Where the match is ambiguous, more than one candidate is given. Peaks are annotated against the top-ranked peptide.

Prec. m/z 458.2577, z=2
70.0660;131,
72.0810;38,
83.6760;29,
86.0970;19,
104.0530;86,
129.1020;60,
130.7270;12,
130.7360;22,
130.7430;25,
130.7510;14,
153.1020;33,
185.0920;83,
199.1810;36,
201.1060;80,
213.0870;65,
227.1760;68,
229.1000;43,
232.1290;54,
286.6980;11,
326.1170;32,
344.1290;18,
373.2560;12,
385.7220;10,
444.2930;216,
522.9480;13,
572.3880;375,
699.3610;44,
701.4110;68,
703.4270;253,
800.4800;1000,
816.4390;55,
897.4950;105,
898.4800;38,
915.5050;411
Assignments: 373.2560 [y(3)] | 444.2930 [y(4)] | 572.3880 [y(5)] | 286.6980 [y(5)²⁺] | 703.4270 [y(6)] | 800.4800 [y(7)] | 213.0870 [b(2)] | 344.1290 [b(3)] | 699.3610 [b(6)] | 326.1170 [b(3)-H2O] | 185.0920 [a(2)] | 915.5050 [parent] | 201.1060 [int. PM-CO] | 229.1000 [int. PM] | 70.0660 [P immonium] | 72.0810 [V immonium] | 104.0530 [M immonium]
Likeliest peptide: DPMKARVV
Probability correct: 0.99
PTMs: none
Error: +0.1 ppm
Explained intensity: 81%
Bond coverage: 6 of 7
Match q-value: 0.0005
Stretches of unproven order: none

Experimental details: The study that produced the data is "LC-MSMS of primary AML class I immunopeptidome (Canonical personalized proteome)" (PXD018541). Taxon: Homo sapiens. Sample details: material: leukemic blasts; clinical group: acute myeloid leukemia; extract: MHC class I peptides. Enzyme field: none; sample not digested. Data acquired on Q Exactive HF.